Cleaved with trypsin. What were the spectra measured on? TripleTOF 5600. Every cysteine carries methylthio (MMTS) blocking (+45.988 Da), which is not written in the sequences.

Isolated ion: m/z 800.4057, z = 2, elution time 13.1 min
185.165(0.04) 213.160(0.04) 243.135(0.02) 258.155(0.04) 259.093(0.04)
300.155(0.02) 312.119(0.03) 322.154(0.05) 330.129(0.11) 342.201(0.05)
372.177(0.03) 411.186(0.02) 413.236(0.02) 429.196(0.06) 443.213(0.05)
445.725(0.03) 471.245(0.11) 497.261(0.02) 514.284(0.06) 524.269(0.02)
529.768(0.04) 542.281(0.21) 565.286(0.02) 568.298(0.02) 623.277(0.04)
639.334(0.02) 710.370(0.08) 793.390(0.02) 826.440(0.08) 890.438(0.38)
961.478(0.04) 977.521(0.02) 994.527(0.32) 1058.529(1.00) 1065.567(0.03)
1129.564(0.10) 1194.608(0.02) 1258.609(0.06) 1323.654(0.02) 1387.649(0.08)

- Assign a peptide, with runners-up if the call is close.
  - VIEEAPAPGLSVDM(ox)R | 99%

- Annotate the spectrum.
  {"1058.529": "y10", "890.438": "y8", "994.527": "y10-CH4SO", "542.281": "b5", "330.129": "int EEA", "471.245": "b4", "1129.564": "y11", "710.370": "b7", "1387.649": "y13", "826.440": "y8-CH4SO", "514.284": "a5", "1258.609": "y12", "443.213": "int IEEA", "322.154": "y2", "342.201": "b3", "623.277": "y5", "213.160": "b2", "529.768": "y10++", "961.478": "y9", "185.165": "a2", "259.093": "int EE", "258.155": "y2-CH4SO", "445.725": "y8++", "1065.567": "y11-CH4SO", "312.119": "int EEA-H2O", "372.177": "int IEE", "243.135": "int IE", "639.334": "b6", "1323.654": "y13-CH4SO", "977.521": "b10", "793.390": "y7", "565.286": "y11++", "1194.608": "y12-CH4SO", "524.269": "b5-H2O"}

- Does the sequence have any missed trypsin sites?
  Count: 0.

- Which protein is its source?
  3-methylcrotonyl-CoA carboxylase, putative (Tb08.10K10.840, Q57YQ4), residues 248 to 262.

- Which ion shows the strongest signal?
  The peak at m/z 1058.529 is the ion y10, which here means the last 10 residues (PAPGLSVDMR), charge 1+.